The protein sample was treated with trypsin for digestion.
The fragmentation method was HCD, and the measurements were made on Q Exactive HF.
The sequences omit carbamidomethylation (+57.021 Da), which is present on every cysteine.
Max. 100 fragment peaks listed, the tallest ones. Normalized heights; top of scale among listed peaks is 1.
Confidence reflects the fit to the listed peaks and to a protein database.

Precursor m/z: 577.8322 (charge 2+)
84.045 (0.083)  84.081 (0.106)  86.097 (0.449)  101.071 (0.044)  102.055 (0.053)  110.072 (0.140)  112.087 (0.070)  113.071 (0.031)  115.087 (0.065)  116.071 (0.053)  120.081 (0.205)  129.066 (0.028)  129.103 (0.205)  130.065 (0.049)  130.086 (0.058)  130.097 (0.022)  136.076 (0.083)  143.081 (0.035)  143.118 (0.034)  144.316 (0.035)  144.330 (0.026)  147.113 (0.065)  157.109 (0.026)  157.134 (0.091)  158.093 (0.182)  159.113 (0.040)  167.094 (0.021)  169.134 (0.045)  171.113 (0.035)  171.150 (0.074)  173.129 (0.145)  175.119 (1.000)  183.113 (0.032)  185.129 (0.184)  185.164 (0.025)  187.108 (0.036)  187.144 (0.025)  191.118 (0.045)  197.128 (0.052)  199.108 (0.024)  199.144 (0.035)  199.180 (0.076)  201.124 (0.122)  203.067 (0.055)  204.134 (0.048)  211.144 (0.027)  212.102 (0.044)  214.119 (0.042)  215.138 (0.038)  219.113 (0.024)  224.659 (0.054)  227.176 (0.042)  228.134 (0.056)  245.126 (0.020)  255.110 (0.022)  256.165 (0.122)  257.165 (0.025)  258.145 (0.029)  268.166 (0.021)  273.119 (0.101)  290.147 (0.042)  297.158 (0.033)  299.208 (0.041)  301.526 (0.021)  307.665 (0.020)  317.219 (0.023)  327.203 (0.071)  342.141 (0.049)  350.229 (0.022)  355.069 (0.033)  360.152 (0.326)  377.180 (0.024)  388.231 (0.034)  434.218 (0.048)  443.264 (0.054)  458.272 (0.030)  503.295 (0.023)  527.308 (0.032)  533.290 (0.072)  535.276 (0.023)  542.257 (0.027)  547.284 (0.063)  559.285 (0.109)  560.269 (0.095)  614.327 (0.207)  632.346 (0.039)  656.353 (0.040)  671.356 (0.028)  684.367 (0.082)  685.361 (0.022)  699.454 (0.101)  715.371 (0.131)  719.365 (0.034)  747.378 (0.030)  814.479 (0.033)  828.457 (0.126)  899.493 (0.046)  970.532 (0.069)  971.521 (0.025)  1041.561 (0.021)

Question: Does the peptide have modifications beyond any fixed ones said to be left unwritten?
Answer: No modification to report.

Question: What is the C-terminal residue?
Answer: Arginine (R).

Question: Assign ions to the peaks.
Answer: 175.119 y1 +R, 388.231 y4 +AAA, 614.327 y6 +PE, 307.665 y6++, 715.371 y7 +T, 828.457 y8 +L, 899.493 y9 +A, 970.532 y10 +A, 1041.561 y11 +A, 185.129 b2 +IA, 256.165 b3 +A, 327.203 b4 +A, 157.109 y1-H2O, 158.093 y1-NH3, 157.134 a2, 299.208 a4, 214.119 int AAA, 84.045 E-H2O immonium, 86.097 L/I immonium, 102.055 E immonium, 112.087 R-NH3 immonium

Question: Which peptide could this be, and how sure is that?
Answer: IAAALTPEAAAR
Reliability: firm